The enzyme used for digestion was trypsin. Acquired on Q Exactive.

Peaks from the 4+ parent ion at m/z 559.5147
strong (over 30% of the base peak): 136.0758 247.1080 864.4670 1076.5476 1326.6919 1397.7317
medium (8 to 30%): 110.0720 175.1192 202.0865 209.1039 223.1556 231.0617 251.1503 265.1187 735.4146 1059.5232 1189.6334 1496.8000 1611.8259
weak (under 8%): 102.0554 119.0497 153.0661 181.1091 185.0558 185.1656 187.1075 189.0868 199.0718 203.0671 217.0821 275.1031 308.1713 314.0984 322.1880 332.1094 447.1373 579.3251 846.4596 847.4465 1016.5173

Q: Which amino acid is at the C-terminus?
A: Arginine (R).

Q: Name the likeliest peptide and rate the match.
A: EYDDTDVAHLPDERYQLR
Posterior probability: 99%

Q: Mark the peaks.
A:
ion	m/z
a1	102.06
immonium H	110.07
immonium Y	136.08
y1	175.12
int(AH-CO)	181.11
int(DT-CO)	189.09
int(DT-H2O)	199.07
int(DD-CO)	203.07
int(AH)	209.10
int(DT)	217.08
int(HL-CO)	223.16
int(DD)	231.06
int(HL)	251.15
a2	265.12
b2-H2O	275.10
int(VAH)	308.17
int(DDT-H2O)	314.10
int(AHL)	322.19
int(DDT)	332.11
int(DDTD)	447.14
y4	579.33
y6-H2O	846.46
y6-NH3	847.45
y6	864.47
y8-NH3	1059.52
y8	1076.55
y9	1189.63
y10	1326.69
y11	1397.73
y12	1496.80
y13	1611.83

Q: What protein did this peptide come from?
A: Cytochrome C oxidase subunit II (cfpA, A0A0B7GZM6, Treponema phagedenis), residues 372 to 389.

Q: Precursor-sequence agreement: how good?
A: We calculate m/z 559.5133, so the error is +2.5 ppm.